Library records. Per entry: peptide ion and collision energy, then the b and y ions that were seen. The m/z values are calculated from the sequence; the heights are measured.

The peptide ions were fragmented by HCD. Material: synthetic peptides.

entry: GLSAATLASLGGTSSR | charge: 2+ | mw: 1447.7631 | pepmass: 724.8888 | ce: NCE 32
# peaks
171.113	21 b2
175.119	20 y1
258.145	21 b3
262.151	3 y2
329.182	91 b4
349.183	4 y3
450.231	4 y4
501.267	8 b6
507.252	12 y5
564.274	57 y6
614.351	4 b7
677.358	22 y7
764.390	64 y8
835.427	100 y9
948.511	47 y10
1049.559	54 y11
1120.596	24 y12
1191.633	9 y13
1278.665	7 y14

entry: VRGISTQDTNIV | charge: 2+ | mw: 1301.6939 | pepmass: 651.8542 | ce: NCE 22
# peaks
118.086	1 y1
231.170	10 y2
256.177	2 b2
313.198	1 b3
345.213	2 y3
371.714	1 b7(2+)
426.282	5 b4
429.227	2 b8(2+)
446.261	1 y4
479.751	4 b9(2+)
513.314	2 b5
536.773	56 b10(2+)
561.288	1 y5
593.315	100 b11(2+)
602.320	1 y11(2+)
614.362	2 b6
689.346	1 y6
742.421	4 b7
790.394	1 y7
857.448	3 b8
877.426	1 y8
958.495	4 b9
1047.532	1 y10
1072.538	19 b10
1185.622	1 b11

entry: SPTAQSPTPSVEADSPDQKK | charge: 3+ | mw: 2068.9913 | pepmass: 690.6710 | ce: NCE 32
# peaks
147.113	11 y1
185.092	42 b2
275.208	8 y2
286.140	20 b3
308.177	7 y5(2+)
351.693	20 y6(2+)
357.177	18 b4
403.266	18 y3
409.206	4 y7(2+)
444.725	10 y8(2+)
485.235	36 b5
509.246	15 y9(2+)
558.780	9 y10(2+)
572.267	32 b6
602.296	3 y11(2+)
615.346	42 y5
650.823	100 y12(2+)
669.320	3 b7
701.346	10 y13(2+)
702.378	60 y6
749.873	43 y14(2+)
770.368	46 b8
793.389	46 y15(2+)
817.405	47 y7
857.418	8 y16(2+)
867.421	2 b9
888.442	58 y8
892.937	15 y17(2+)
943.461	13 y18(2+)
954.453	19 b10
1017.485	67 y9
1053.521	9 b11
1116.553	17 y10
1182.564	3 b12
1203.585	12 y11
1300.638	39 y12
1401.686	3 y13
1498.738	9 y14
1585.770	3 y15

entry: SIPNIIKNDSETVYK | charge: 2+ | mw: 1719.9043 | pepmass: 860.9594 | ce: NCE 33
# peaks
147.113	10 y1
201.123	6 b2
310.176	21 y2
510.292	5 y4
712.375	6 y12(2+)
726.367	6 y6
760.901	100 y13(2+)
817.443	4 y14(2+)
955.437	22 y8
1083.532	26 y9
1196.616	20 y10
1211.627	10 b11
1309.700	8 y11
1520.796	8 y13

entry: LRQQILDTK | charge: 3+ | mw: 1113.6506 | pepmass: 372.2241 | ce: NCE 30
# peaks
147.113	43 y1
199.629	7 b3(2+)
248.160	100 y2
263.658	9 b4(2+)
270.192	20 b2
363.187	40 y3
398.251	21 b3
476.271	49 y4
526.310	80 b4
589.356	10 y5
639.394	14 b5

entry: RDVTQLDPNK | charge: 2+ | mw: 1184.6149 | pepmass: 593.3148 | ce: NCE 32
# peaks
147.113	6 y1
261.156	9 y2
272.135	2 b2
357.201	1 b6(2+)
358.208	56 y3
371.204	1 b3
414.714	1 b7(2+)
463.241	1 b8(2+)
472.251	2 b4
473.235	3 y4
586.320	1 y5
600.310	7 b5
713.394	7 b6
828.421	100 b7
914.494	1 y8
925.474	2 b8
1029.521	1 y9
1039.517	6 b9

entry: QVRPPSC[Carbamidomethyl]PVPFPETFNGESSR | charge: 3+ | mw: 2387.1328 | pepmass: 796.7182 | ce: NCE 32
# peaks
175.119	12 y1
228.134	15 b2
333.190	6 b6(2+)
349.183	7 y3
384.235	9 b3
413.205	14 b7(2+)
461.732	17 b8(2+)
535.247	9 y5
559.792	8 b10(2+)
562.254	44 y10(2+)
649.290	14 y6
684.315	7 y12(2+)
825.404	71 b7
870.432	6 b15(2+)
897.406	26 y8
954.433	8 y17(2+)
1021.525	51 b9
1026.449	7 y9
1123.501	81 y10
1265.646	15 b11
1270.570	12 y11
1367.623	100 y12

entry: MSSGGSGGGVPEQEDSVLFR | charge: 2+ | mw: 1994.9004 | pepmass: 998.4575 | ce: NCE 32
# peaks
175.119	9 y1
219.080	8 b2
306.112	3 b3
322.187	6 y2
363.133	1 b4
420.155	2 b5
435.271	9 y3
507.187	2 b6
534.340	3 y4
610.301	4 y10(2+)
621.372	20 y5
678.251	4 b9
736.399	6 y6
777.320	4 b10
865.441	5 y7
993.500	9 y8
1122.543	2 y9
1219.595	100 y10
1318.664	4 y11
1375.685	6 y12
1432.707	6 y13
1489.728	10 y14
1576.760	3 y15
1633.782	3 y16
1690.803	2 y17
1777.835	4 y18

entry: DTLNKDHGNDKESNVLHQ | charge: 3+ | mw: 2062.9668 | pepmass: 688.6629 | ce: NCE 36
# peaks
147.076	41 y1
217.082	34 b2
284.135	100 y2
330.166	3 b3
397.219	16 y3
444.209	5 b4
477.754	3 y8(2+)
496.288	4 y4
498.231	5 b9(2+)
555.744	5 b10(2+)
572.304	3 b5
610.331	3 y5
619.792	4 b11(2+)
620.799	5 y11(2+)
684.313	3 b12(2+)
687.331	12 b6
689.329	11 y12(2+)
697.363	19 y6
727.829	3 b13(2+)
746.842	6 y13(2+)
784.850	11 b14(2+)
810.890	7 y14(2+)
824.390	7 b7
826.405	18 y7
834.385	8 b15(2+)
867.911	7 y15(2+)
881.411	4 b8
890.927	8 b16(2+)
924.453	7 y16(2+)
954.500	7 y8
995.454	5 b9
1110.481	9 b10
1238.576	2 b11
1240.592	5 y11

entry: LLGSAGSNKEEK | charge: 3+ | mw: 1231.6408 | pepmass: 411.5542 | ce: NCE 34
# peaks
147.113	37 y1
203.103	1 y3(2+)
227.175	19 b2
276.155	28 y2
284.197	1 b3
324.172	3 y5(2+)
367.688	11 y6(2+)
396.198	38 y7(2+)
405.198	17 y3
431.717	49 y8(2+)
475.233	35 y9(2+)
503.744	49 y10(2+)
533.293	18 y4
560.286	8 y11(2+)
647.336	17 y5
734.368	29 y6
791.389	100 y7
862.427	33 y8
949.458	10 y9
1006.480	13 y10

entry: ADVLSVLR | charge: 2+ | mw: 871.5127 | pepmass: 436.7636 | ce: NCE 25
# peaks
175.119	5 y1
187.071	18 b2
237.655	1 y4(2+)
286.140	39 b3
288.203	5 y2
294.197	2 y5(2+)
343.732	4 y6(2+)
387.271	10 y3
399.224	3 b4
401.245	1 y7(2+)
474.303	100 y4
486.256	1 b5
585.324	1 b6
587.388	87 y5
686.456	28 y6
801.483	6 y7

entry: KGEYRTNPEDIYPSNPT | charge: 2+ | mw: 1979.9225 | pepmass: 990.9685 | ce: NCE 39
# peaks
186.124	3 b2
217.118	92 y2
315.166	3 b3
331.161	7 y3
515.246	9 y5
538.262	6 b9(2+)
595.775	41 b10(2+)
634.331	8 b5
652.318	6 b11(2+)
849.421	16 b7
946.474	3 b8
1075.517	9 b9
1190.544	100 b10
1303.628	12 b11
1466.691	12 b12

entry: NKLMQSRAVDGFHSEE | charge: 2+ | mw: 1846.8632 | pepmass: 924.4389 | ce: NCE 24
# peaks
501.194	45 y4
705.284	100 y6
742.875	77 b13(2+)
786.391	43 b14(2+)
803.370	29 y14(2+)
820.311	20 y7
850.912	55 b15(2+)
867.417	8 y15(2+)
990.416	7 y9
1028.567	20 b9
1143.594	87 b10
1347.684	26 b12
1361.608	12 y12
1605.733	10 y14

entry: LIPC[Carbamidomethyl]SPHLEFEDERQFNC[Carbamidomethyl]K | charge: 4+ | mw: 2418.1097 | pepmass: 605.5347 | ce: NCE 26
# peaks
147.113	2 y1
227.175	11 b2
491.232	14 y7(2+)
584.598	2 y13(3+)
613.267	1 y9(2+)
645.960	1 y15(3+)
662.324	1 b11(2+)
686.801	2 y10(2+)
699.304	3 y16(3+)
731.654	100 y17(3+)
751.322	3 y11(2+)
807.865	2 y12(2+)
876.394	2 y13(2+)
924.920	4 y14(2+)
926.438	2 b15(2+)
968.436	6 y15(2+)
1048.452	3 y16(2+)